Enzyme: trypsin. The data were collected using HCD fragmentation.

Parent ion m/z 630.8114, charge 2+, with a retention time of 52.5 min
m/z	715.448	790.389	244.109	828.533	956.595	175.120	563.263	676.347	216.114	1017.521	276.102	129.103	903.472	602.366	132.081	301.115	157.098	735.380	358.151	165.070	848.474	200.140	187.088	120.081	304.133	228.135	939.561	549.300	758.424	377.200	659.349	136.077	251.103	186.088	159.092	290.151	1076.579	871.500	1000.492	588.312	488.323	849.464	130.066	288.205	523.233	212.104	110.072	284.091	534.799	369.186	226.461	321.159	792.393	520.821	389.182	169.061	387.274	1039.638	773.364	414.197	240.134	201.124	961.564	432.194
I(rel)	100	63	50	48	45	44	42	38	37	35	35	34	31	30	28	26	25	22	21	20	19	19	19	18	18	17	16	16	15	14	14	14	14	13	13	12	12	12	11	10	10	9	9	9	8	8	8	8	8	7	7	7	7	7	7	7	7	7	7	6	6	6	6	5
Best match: GWNLNLGEMAR (99%)
Modifications: none
Formula: C54H85N17O16S
Calculated monoisotopic mass: 1259.6081 Da
Intensity explained: 33%
Bonds covered: 7 of 10
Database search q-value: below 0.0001
Annotation: 159.092 is immonium W; 175.120 is y1; 216.114 is a2; 244.109 is b2; 358.151 is b3; 377.200 is y3; 414.197 is internal-NLGE; 563.263 is y5; 676.347 is y6; 773.364 is y7-NH3; 790.389 is y7; 903.472 is y8; 1000.492 is y9-NH3; 1017.521 is y9